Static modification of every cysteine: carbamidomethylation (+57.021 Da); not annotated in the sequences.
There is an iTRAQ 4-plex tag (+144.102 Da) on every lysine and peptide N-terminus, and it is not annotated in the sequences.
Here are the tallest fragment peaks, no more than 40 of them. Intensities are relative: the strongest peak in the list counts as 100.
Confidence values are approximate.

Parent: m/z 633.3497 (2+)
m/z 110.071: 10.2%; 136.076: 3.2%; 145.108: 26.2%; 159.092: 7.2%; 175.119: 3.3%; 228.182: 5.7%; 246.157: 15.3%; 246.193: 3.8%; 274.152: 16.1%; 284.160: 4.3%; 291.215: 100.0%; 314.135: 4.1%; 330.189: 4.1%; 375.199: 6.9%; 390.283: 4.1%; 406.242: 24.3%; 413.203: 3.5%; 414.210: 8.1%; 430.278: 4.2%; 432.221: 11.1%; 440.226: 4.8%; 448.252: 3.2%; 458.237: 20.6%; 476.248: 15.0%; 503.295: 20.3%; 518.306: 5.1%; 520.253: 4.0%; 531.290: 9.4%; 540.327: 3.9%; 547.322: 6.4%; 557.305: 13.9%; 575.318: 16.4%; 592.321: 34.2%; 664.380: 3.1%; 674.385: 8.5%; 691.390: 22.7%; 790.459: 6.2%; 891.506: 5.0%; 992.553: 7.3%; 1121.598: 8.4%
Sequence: ETTVVWDK
Conf.: 99%
Elemental formula: C52[13C]6H92N12[15N]2O17 | Matched intensity: 73% | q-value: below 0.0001 | Order not shown by the fragments: none
Peaks accounted for: 145.108 whole tag | 159.092 imm(W) | 246.157 a1 | 274.152 b1 | 291.215 y1 | 375.199 b2 | 406.242 y2 | 448.252 a3 | 458.237 b3-18 | 476.248 b3 | 547.322 a4 | 557.305 b4-18 | 575.318 b4 | 592.321 y3 | 674.385 b5 | 691.390 y4 | 790.459 y5 | 891.506 y6 | 992.553 y7

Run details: The sample material stems from Mus musculus. Recorded for this sample: material: sperm; itraq mix: Cmtm4 knockout and wild type. enzyme=trypsin. MS instrument: Q Exactive.